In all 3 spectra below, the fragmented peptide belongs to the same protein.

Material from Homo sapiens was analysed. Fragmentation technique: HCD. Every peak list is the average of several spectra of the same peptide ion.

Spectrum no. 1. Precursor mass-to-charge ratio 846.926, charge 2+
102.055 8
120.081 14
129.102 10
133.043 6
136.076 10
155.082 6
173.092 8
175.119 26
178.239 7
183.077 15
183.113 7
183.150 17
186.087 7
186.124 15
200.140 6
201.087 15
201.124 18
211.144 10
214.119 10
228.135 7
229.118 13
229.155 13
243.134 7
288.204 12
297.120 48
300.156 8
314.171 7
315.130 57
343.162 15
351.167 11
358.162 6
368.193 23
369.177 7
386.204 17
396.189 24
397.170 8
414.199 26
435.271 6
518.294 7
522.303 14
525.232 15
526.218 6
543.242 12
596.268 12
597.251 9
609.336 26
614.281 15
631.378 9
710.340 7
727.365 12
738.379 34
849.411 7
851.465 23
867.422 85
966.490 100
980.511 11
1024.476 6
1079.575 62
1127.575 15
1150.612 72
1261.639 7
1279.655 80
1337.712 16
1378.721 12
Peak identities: 175.12 -> y1, 288.20 -> y2, 435.27 -> y3, 522.30 -> y4, 609.34 -> y5, 738.38 -> y6, 867.42 -> y7, 966.49 -> y8, 1079.58 -> y9, 1150.61 -> y10, 1279.66 -> y11, 1378.72 -> y12, 201.09 -> b2, 315.13 -> b3, 414.20 -> b4, 543.24 -> b5, 614.28 -> b6, 727.37 -> b7, 849.41 -> y7-H2O, 1261.64 -> y11-H2O, 183.08 -> b2-H2O, 297.12 -> b3-H2O, 396.19 -> b4-H2O, 397.17 -> b4-NH3, 525.23 -> b5-H2O, 526.22 -> b5-NH3, 596.27 -> b6-H2O, 597.25 -> b6-NH3, 710.34 -> b7-NH3, 102.06 -> a1, 173.09 -> a2, 386.20 -> a4, 186.09 -> internal-AN, 186.12 -> internal-NV-CO, 201.12 -> internal-VE-CO, 214.12 -> internal-NV, 229.12 -> internal-VE, 300.16 -> internal-VEA, 314.17 -> internal-EAL, 343.16 -> internal-NVE, 358.16 -> internal-VEE, 120.08 -> F immonium
Possible identities:
1. EANVEALVEESSFLR - 99%

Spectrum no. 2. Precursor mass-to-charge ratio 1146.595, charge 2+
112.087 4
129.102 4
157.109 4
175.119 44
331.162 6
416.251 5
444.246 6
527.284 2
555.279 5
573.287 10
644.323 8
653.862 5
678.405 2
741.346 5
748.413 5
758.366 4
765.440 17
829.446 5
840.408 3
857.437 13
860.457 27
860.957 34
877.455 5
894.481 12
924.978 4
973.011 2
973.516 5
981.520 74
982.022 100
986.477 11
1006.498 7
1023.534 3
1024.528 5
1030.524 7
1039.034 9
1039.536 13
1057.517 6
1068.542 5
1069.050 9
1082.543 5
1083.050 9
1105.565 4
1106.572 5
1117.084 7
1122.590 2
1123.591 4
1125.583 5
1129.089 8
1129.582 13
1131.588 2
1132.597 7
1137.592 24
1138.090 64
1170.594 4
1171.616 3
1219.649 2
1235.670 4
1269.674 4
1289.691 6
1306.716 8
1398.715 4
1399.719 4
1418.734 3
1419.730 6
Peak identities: 175.12 -> y1, 678.41 -> y5, 765.44 -> y6, 894.48 -> y7, 1023.53 -> y8, 1122.59 -> y9, 1235.67 -> y10, 1306.72 -> y11, 653.86 -> y11++, 860.46 -> y15++, 1039.03 -> y18++, 1082.54 -> y19++, 331.16 -> b3, 444.25 -> b4, 573.29 -> b5, 644.32 -> b6, 758.37 -> b7, 857.44 -> b8, 986.48 -> b9, 1057.52 -> b10, 1170.59 -> b11, 1269.67 -> b12, 1398.72 -> b13, 157.11 -> y1-H2O, 748.41 -> y6-NH3, 877.46 -> y7-NH3, 1006.50 -> y8-NH3, 1105.57 -> y9-NH3, 1289.69 -> y11-NH3, 1418.73 -> y12-NH3, 1030.52 -> y18-NH3++, 555.28 -> b5-H2O, 741.35 -> b7-NH3, 840.41 -> b8-NH3, 416.25 -> a4, 829.45 -> a8, 1137.59 -> precursor-H2O++, 1138.09 -> precursor-NH3++, 112.09 -> R-NH3 immonium, 860.96 -> y15++ isotope, 1039.54 -> y18++ isotope, 1083.05 -> y19++ isotope, 1106.57 -> y9-NH3 isotope, 1171.62 -> b11 isotope, 1399.72 -> b13 isotope, 1419.73 -> y12-NH3 isotope
Possible identities:
1. KSDLEANVEALVEESSFLRR - 99%

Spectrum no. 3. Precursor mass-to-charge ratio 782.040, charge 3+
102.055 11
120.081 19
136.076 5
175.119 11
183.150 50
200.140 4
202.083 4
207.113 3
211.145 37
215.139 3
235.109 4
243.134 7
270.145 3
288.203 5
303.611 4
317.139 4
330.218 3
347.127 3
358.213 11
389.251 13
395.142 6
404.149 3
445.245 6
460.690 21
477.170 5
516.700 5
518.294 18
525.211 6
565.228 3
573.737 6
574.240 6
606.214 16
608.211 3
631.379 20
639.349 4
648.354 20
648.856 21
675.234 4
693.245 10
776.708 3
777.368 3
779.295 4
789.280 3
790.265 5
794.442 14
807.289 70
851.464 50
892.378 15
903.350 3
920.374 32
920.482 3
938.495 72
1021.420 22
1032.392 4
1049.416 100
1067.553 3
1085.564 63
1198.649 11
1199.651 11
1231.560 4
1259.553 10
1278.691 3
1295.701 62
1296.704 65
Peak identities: 175.12 -> y1, 288.20 -> y2, 389.25 -> y3, 518.29 -> y4, 631.38 -> y5, 794.44 -> y6, 851.46 -> y7, 938.50 -> y8, 1085.56 -> y9, 1198.65 -> y10, 1295.70 -> y11, 648.35 -> y11++, 317.14 -> b2, 477.17 -> b3, 606.21 -> b4, 303.61 -> b4++, 693.25 -> b5, 347.13 -> b5++, 807.29 -> b6, 404.15 -> b6++, 920.37 -> b7, 460.69 -> b7++, 1049.42 -> b8, 525.21 -> b8++, 573.74 -> b9++, 1259.55 -> b10, 920.48 -> y8-H2O, 1067.55 -> y9-H2O, 639.35 -> y11-H2O++, 675.23 -> b5-H2O, 789.28 -> b6-H2O, 790.27 -> b6-NH3, 395.14 -> b6-H2O++, 903.35 -> b7-NH3, 1032.39 -> b8-NH3, 516.70 -> b8-NH3++, 565.23 -> b9-NH3++, 779.30 -> a6, 892.38 -> a7, 1021.42 -> a8, 1231.56 -> a10, 183.15 -> internal-PL-CO, 202.08 -> internal-SN, 207.11 -> internal-FS-CO, 211.15 -> internal-PL, 215.14 -> internal-TL, 235.11 -> internal-FS, 243.13 -> internal-LE, 358.21 -> internal-PLF, 445.25 -> internal-PLFS, 102.06 -> E immonium, 120.08 -> F immonium, 136.08 -> Y immonium, 574.24 -> b9++ isotope, 648.86 -> y11++ isotope, 1199.65 -> y10 isotope, 1296.70 -> y11 isotope
Possible identities:
1. RC(cam)C(cam)ESNLEPLFSGYIETLR - 99%

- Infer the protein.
  Keratin, type II cuticular Hb5 (KRT85, P78386).

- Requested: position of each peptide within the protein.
  RCCESNLEPLFSGYIETLR (162-180), KSDLEANVEALVEESSFLRR (239-258), EANVEALVEESSFLR (243-257).

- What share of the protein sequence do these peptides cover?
  The peptides include 39 of the 507 residues of the protein (8%).